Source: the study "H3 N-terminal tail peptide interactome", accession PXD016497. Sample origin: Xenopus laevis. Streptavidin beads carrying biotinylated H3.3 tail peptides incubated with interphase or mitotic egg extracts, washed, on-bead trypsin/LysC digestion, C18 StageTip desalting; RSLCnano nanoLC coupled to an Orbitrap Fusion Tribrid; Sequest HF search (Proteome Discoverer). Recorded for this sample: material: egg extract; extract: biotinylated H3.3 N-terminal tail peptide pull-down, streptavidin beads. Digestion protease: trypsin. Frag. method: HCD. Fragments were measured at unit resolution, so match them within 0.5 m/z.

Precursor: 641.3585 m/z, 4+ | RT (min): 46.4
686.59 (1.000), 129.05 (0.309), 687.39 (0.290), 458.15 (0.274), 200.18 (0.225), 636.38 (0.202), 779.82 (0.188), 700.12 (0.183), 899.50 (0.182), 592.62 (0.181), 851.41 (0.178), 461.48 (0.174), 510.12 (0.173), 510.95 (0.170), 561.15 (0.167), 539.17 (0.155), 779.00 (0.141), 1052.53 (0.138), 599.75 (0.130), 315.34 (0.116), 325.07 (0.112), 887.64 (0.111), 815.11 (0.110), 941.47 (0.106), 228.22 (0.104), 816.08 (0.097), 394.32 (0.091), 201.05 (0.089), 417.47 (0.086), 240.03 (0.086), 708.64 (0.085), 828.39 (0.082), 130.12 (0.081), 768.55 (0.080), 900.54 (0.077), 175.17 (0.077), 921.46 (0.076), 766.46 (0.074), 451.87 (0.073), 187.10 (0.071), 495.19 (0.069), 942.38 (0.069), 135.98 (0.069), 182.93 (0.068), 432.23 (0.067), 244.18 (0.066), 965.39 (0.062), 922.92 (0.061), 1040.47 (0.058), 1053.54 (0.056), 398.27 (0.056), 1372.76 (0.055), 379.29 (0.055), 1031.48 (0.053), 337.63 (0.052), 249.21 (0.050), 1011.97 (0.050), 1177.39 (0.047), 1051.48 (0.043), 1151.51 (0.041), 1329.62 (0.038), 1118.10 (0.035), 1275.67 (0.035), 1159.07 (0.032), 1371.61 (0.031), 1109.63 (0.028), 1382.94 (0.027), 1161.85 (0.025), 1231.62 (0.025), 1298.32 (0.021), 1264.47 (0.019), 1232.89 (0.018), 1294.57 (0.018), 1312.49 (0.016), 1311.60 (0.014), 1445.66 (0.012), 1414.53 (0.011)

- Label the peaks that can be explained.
  y(1) at 175.17 | y(6)^2 at 315.34 | y(7) at 700.12 | y(8) at 828.39 | y(9) at 941.47 | y(10) at 1040.47 | y(13) at 1371.61 | y(13)^2 at 686.59 | y(13)^3 at 458.15 | y(16)^2 at 815.11 | y(18)^2 at 899.50 | y(18)^3 at 599.75 | b(3) at 325.07 | b(8) at 766.46 | b(22)^2 at 1051.48 | b(19)-18^2 at 922.92 | a(2) at 200.18 | b(2) or y(2)-18 at 228.22 | y(9) 13C at 942.38

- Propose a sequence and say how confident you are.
  NLPPSGTVPASGIPPHVIKAPASQAR (0.99)

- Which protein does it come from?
  G3BP stress granule assembly factor 2 L homeolog isoform X1 (g3bp2.L, A0A8J0UCJ4), residues 270 to 295 (not unique: other genes encoding it, 1).

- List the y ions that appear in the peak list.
  y1, y6, y7, y8, y9, y10, y13, y16 and y18.

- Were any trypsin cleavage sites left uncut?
  1, on the C-terminal side of K19.